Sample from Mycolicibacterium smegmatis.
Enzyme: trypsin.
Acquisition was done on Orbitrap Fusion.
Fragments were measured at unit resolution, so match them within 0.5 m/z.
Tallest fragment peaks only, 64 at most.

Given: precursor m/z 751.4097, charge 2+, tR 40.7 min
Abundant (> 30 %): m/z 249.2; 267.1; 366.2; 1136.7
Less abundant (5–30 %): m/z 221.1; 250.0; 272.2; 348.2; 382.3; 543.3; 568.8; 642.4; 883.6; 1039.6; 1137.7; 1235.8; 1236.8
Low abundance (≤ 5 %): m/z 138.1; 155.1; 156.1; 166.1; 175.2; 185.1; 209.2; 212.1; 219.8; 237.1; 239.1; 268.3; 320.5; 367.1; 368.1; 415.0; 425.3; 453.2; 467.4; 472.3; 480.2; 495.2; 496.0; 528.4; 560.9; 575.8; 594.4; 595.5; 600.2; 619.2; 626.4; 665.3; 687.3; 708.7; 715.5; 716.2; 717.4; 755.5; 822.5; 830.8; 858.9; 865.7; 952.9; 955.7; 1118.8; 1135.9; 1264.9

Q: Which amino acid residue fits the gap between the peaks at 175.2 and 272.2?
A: They sit 97.0 apart, and that matches proline (P) (residue mass 97.1).

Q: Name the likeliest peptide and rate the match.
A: EHVPGVQIVAAEPR (confidence 99%)

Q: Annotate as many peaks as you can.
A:
mz,ion
175.2,y1
239.1,a2
249.2,b2-H2O
267.1,b2
272.2,y2
348.2,b3-H2O
366.2,b3
367.1,b3 M+1
472.3,y4
543.3,y5
568.8,y11^2
642.4,y6
883.6,y8
1039.6,y10
1136.7,y11
1137.7,y11 M+1
1235.8,y12
1236.8,y12 M+1